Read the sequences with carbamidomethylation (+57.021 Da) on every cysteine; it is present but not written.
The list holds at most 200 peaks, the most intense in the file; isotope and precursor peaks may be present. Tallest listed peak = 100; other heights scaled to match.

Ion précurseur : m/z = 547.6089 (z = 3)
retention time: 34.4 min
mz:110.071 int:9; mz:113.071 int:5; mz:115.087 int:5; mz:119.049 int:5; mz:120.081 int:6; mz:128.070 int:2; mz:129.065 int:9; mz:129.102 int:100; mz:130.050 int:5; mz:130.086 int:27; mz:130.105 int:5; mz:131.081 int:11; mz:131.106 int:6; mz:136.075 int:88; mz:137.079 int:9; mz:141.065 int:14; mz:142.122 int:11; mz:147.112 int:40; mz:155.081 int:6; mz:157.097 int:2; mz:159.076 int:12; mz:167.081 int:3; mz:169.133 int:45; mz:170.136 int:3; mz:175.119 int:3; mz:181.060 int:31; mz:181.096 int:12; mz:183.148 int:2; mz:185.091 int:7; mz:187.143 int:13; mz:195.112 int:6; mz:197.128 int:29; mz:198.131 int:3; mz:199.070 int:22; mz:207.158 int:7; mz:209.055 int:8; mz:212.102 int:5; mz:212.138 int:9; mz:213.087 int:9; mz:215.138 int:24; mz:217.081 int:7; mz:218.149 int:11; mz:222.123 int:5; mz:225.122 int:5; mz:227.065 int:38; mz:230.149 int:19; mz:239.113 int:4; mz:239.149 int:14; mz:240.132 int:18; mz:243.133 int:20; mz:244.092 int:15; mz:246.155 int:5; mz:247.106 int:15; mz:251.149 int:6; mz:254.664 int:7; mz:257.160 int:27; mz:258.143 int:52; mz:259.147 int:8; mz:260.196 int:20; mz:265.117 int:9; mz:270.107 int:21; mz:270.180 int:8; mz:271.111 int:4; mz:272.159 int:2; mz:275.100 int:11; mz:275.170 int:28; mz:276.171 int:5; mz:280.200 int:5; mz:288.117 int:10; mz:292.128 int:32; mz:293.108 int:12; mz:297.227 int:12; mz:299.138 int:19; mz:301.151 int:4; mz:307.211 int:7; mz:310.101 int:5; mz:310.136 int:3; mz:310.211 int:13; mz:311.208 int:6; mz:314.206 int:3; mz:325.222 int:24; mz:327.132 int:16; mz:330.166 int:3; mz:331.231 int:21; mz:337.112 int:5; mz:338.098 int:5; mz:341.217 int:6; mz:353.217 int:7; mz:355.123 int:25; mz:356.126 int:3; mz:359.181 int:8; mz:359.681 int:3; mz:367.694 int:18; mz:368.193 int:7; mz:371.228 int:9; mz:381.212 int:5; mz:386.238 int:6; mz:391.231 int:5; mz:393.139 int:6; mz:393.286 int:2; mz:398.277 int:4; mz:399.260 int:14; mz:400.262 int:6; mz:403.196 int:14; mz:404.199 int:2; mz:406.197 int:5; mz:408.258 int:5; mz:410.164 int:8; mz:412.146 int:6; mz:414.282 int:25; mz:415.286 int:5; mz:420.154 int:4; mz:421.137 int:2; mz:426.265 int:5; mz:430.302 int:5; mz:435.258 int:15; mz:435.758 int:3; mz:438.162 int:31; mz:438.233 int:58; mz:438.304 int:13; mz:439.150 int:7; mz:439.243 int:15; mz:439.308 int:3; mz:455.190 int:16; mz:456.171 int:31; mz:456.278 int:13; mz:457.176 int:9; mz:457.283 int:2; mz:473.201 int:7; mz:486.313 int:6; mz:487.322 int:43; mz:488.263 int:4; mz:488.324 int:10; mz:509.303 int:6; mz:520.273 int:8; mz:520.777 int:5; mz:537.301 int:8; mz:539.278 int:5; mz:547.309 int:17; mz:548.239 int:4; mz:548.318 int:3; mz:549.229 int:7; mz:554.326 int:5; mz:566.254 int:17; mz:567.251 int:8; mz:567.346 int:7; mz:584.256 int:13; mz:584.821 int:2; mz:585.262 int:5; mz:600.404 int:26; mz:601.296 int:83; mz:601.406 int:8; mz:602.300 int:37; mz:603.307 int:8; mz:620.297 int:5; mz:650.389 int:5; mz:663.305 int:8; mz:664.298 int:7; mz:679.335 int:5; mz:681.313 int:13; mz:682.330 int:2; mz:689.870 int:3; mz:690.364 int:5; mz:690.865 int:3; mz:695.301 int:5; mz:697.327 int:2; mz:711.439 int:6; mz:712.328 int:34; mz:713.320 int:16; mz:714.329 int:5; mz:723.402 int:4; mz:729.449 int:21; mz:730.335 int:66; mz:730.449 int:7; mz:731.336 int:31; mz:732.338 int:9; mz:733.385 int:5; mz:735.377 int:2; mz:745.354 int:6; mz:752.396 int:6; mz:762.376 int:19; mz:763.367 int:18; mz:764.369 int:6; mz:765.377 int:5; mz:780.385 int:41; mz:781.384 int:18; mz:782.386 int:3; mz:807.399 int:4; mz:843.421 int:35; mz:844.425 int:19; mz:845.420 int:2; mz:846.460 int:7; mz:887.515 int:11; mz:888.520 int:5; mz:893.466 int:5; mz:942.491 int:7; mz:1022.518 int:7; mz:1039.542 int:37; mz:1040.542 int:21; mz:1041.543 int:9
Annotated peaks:
129.102 y1-H2O
130.086 y1-NH3
130.105 y1-H2O 13C
136.075 imm Y
137.079 imm Y 13C
147.112 y1
217.081 a2
227.065 b2-H2O
257.160 y2-H2O
258.143 y2-NH3
259.147 y2-NH3 13C
275.170 y2
276.171 y2 13C
301.151 y4 2+
310.211 int(PVL)
325.222 int(KPV)
355.123 b3-H2O
356.126 b3-H2O 13C
406.197 int(LEY)
438.233 y3
438.304 int(KPVL)
439.308 int(KPVL) 13C
455.190 int(YYQ)
456.171 b4-H2O
457.176 b4-H2O 13C
520.273 y8 2+
520.777 y8 2+ 13C
601.296 y4
602.300 y4 13C
603.307 y4 13C2
681.313 b6-H2O
689.870 y11-H2O 2+
690.364 y11-NH3 2+
690.865 y11-NH3 2+ 13C
712.328 y5-H2O
730.335 y5
731.336 y5 13C
732.338 y5 13C2
765.377 int(PVLEYY)
780.385 b7-H2O
781.384 b7-H2O 13C
782.386 b7-H2O 13C2
843.421 y6
844.425 y6 13C
893.466 b8-H2O
942.491 y7
1022.518 b9-H2O
1039.542 y8
1040.542 y8 13C
1041.543 y8 13C2
First choice: EDQTKPVLEYYQK - confident, 99%
Formula: C74H113N17O25; Calculated mass: 1639.8094 Da; Error: -2.7 ppm; Intensity explained: 45%; Cleavages seen: 8 of 12; Species: Homo sapiens

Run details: The biological source of the sample is Homo sapiens. Precursors were fragmented using HCD.